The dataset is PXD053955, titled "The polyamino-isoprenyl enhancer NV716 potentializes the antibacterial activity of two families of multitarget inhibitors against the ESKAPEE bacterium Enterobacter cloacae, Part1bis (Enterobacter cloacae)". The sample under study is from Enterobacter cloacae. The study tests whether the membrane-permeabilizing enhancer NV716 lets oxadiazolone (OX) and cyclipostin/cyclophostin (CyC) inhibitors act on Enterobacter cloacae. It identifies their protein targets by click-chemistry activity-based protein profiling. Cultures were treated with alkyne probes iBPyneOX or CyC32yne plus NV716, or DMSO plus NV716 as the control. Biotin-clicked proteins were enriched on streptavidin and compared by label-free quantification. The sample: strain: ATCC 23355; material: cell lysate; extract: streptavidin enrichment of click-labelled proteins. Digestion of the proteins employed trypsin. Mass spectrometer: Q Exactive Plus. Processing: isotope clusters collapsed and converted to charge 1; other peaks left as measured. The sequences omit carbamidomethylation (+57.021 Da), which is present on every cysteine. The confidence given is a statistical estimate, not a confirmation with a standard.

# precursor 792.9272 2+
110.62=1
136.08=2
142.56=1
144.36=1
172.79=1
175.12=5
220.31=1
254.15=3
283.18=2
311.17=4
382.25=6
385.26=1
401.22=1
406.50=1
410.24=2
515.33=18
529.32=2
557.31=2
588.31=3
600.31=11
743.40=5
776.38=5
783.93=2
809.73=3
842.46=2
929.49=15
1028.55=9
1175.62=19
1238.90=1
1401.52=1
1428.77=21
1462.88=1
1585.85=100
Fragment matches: y_1 = 175.12 | b_3 = 254.15 | a_4 = 283.18 | b_4 = 311.17 | a_5 = 382.25 | int. PGVF = 401.22 | b_5 = 410.24 | a_6 = 529.32 | b_6 = 557.31 | y_10++ = 588.31 | y_5 = 600.31 | b_8 = 743.40 | precursor-H2O++ = 783.93 | y_7 = 842.46 | y_8 = 929.49 | y_9 = 1028.55 | y_10 = 1175.62 | y_13 = 1428.77
Suggested sequence: VGPGVFVSNKPQAER [near certain, 99%]
Mods: none
Theoretical neutral mass: 1583.8420 Da
Error: -1.4 ppm
Explained intensity: 45%
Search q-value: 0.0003
Precursor neutral mass: 1583.840 Da
Order taken from the database: V1-G2, N9-K10, P11-E14